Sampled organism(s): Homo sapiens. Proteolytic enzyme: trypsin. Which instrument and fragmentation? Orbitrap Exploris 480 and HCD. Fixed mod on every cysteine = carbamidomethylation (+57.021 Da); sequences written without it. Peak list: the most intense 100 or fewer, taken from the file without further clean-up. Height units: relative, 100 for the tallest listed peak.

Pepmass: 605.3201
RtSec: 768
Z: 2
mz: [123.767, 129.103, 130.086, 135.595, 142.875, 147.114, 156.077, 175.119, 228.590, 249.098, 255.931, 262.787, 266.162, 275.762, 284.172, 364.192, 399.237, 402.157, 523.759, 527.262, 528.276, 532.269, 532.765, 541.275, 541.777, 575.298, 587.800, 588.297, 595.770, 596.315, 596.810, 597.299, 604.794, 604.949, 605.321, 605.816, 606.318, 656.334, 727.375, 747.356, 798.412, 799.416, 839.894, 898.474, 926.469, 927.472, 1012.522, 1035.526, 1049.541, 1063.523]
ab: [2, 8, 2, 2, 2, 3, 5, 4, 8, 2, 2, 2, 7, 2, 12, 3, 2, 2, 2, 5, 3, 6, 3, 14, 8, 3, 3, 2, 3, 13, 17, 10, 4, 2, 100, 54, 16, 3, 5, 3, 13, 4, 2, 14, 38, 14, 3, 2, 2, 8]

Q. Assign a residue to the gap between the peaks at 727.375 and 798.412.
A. A residue mass of 71.037, that of alanine (A), matches the observed gap of 71.037.

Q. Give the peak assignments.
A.
m/z 147.114: y1 +K
m/z 284.172: y2 +H
m/z 527.262: y9++
m/z 399.237: b3 +RLE
m/z 528.276: b4 +E
m/z 656.334: b5 +Q
m/z 727.375: b6 +A
m/z 364.192: b6++
m/z 798.412: b7 +A
m/z 926.469: b8 +Q
m/z 1063.523: b9 +H
m/z 532.269: b9++
m/z 129.103: y1-H2O
m/z 130.086: y1-NH3
m/z 266.162: y2-H2O
m/z 1035.526: y9-H2O
m/z 523.759: b9-NH3++
m/z 898.474: a8
m/z 596.315: p-H2O++
m/z 596.810: p-NH3++
m/z 605.321: p++
m/z 532.765: b9++ 13C
m/z 799.416: b7 13C
m/z 927.472: b8 13C

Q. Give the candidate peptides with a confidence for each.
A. RLEEQAAQHK [high]

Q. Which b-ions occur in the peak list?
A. b3, b4, b5, b6, b7, b8 and b9.

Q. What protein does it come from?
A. Plectin (PLEC, Q15149), residues 2016 to 2025.

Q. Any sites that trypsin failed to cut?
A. 1: after R1.